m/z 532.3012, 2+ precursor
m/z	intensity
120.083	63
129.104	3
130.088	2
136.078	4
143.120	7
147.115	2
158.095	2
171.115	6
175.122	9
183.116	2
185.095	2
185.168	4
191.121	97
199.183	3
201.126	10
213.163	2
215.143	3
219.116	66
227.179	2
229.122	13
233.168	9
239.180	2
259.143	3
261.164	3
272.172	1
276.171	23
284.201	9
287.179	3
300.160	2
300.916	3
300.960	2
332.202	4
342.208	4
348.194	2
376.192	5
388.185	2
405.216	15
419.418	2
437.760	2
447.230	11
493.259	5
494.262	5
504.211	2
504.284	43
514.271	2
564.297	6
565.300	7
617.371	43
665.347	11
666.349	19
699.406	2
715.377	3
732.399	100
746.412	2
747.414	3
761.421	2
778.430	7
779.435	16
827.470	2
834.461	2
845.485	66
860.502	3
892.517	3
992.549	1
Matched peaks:
* 175.122 = y1
* 276.171 = y2
* 405.216 = y3
* 504.284 = y4
* 617.371 = y5
* 732.399 = y6
* 845.485 = y7
* 992.549 = y8
* 219.116 = b2
* 332.202 = b3
* 447.230 = b4
* 158.095 = y1-NH3
* 259.143 = y2-NH3
* 388.185 = y3-NH3
* 715.377 = y6-NH3
* 827.470 = y7-H2O
* 191.121 = a2
* 185.168 = int IV-CO
* 201.126 = int ID-CO
* 213.163 = int IV
* 229.122 = int ID
* 233.168 = int FI-CO
* 261.164 = int FI
* 342.208 = int IDI
* 376.192 = int FID
* 120.083 = imm(F)
Top hit: AFIDIVETR
Confidence: 99%
Other contenders: nothing close
Elemental formula: C48H78N12O15
Monoisotopic mass: 1062.5710 Da
Matched intensity: 79%
Backbone bonds with an ion: 8 of 8
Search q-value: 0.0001
Measured neutral mass: 1062.588 Da
Residues whose order the peaks leave open: none
Looks chimeric with: GLILTAGFNR (2+, m/z 531.32): b2 171.115, b3 284.201, y4 493.259, y5 564.297, y6 665.347, y7 778.430

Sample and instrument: Sample details: material: bacterial cells; medium: meat simulation medium; time: exponential growth phase. Digest: trypsin. Fragmentation was carried out by HCD, with Q Exactive HF-X as the instrument.